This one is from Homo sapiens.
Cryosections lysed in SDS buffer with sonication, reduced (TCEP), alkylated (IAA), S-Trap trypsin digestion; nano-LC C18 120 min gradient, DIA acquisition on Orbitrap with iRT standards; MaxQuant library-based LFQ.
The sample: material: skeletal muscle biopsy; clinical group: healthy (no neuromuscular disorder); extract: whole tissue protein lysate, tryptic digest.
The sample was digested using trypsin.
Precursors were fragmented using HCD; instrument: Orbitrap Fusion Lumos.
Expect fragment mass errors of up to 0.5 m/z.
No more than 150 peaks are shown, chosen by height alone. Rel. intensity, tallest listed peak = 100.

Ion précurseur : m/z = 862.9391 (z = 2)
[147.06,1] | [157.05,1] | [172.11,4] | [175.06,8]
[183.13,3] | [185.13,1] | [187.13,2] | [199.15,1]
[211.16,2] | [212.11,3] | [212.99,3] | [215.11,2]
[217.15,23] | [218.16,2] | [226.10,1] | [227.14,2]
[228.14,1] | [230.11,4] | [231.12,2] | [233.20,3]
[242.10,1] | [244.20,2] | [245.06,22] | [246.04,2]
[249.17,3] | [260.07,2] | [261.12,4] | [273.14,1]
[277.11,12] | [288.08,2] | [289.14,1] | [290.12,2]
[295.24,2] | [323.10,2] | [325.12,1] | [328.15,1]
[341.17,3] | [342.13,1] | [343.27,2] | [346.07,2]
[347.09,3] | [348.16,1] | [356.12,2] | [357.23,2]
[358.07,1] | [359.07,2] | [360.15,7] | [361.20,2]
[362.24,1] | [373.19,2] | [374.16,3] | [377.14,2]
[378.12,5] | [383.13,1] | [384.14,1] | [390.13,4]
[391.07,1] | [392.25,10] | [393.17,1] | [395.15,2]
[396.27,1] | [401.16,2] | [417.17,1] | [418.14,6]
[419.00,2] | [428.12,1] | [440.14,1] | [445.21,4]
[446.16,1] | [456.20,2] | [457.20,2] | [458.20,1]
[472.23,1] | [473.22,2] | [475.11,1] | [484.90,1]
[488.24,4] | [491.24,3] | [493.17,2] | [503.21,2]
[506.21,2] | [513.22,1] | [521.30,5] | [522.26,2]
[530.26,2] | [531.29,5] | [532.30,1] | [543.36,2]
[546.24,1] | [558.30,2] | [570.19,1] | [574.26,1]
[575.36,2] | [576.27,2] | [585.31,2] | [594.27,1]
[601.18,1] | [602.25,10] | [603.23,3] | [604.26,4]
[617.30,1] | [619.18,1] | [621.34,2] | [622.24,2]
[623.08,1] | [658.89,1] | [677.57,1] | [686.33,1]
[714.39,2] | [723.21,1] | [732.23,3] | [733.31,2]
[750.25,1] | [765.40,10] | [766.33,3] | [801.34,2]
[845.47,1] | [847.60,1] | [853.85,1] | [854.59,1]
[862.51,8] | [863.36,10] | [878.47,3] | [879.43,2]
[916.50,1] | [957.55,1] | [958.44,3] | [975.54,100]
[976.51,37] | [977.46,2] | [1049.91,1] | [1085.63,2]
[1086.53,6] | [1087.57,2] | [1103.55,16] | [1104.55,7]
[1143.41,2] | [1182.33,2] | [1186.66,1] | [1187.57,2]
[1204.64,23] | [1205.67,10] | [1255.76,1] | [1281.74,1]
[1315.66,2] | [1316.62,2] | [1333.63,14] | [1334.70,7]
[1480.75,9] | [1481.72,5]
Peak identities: 175.06 = y1 +R; 418.14 = y3 +QD; 531.29 = y4 +I; 602.25 = y5 +A; 765.40 = y6 +Y; 878.47 = y7 +L; 975.54 = y8 +P; 488.24 = y8²⁺; 1103.55 = y9 +Q; 1204.64 = y10 +T; 1333.63 = y11 +E; 1480.75 = y12 +F; 245.06 = b2 +ML; 392.25 = b3 +F; 521.30 = b4 +E; 622.24 = b5 +T; 958.44 = y8-NH3; 1086.53 = y9-NH3; 1315.66 = y11-H2O; 374.16 = b3-H2O; 604.26 = b5-H2O; 217.15 = a2; 393.17 = b3 iso1; 419.00 = y3 iso1; 522.26 = b4 iso1; 532.30 = y4 iso1; 603.23 = y5 iso1; 623.08 = b5 iso1; 766.33 = y6 iso1; 879.43 = y7 iso1; 976.51 = y8 iso1; 1087.57 = y9-NH3 iso1; 1104.55 = y9 iso1; 1205.67 = y10 iso1; 1334.70 = y11 iso1; 1481.72 = y12 iso1
Putative IDs: {"MLFETQPLYAIQDR": "confident, 99%"}
Modifications: none; Calculated mass: 1723.8603 Da; Error: +1.9 ppm; Backbone bonds with an ion: 11 of 13; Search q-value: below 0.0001; Species: Homo sapiens